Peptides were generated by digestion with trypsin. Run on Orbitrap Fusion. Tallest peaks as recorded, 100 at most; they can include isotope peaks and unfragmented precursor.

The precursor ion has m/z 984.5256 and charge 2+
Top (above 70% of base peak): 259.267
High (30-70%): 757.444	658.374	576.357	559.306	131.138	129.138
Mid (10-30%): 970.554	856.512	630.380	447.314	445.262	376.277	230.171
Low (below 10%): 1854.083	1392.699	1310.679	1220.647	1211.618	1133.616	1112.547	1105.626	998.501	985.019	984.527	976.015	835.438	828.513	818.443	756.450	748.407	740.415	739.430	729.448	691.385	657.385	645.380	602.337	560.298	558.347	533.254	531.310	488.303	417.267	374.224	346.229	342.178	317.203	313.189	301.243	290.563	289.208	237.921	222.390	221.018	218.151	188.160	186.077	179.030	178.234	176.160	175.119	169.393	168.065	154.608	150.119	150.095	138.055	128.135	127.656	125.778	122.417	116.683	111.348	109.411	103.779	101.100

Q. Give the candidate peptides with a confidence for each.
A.
1. (+229.16)-SGANVVVNYSGN(+0.98)EAK(+229.16): secure

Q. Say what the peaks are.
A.
* 128.135 = tag reporter
* 129.138 = tag reporter
* 131.138 = tag reporter
* 230.171 = whole tag
* 289.208 = a1
* 313.189 = int(NVV)
* 317.203 = b1
* 342.178 = int(GANV)
* 346.229 = a2
* 374.224 = b2
* 376.277 = y1
* 417.267 = a3
* 445.262 = b3
* 447.314 = y2
* 531.310 = a4
* 558.347 = y3-H2O
* 559.306 = b4
* 576.357 = y3
* 630.380 = a5
* 658.374 = b5
* 691.385 = y4
* 729.448 = a6
* 739.430 = b6-H2O
* 740.415 = b6-NH3
* 748.407 = y5
* 757.444 = b6
* 828.513 = a7
* 835.438 = y6
* 856.512 = b7
* 970.554 = b8
* 976.015 = precursor-NH3++
* 984.527 = precursor++
* 998.501 = y7
* 1105.626 = a9
* 1112.547 = y8
* 1133.616 = b9
* 1211.618 = y9
* 1220.647 = b10
* 1310.679 = y10
* 1392.699 = b12

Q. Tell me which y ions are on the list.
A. y1, y2, y3, y4, y5, y6, y7, y8, y9 and y10.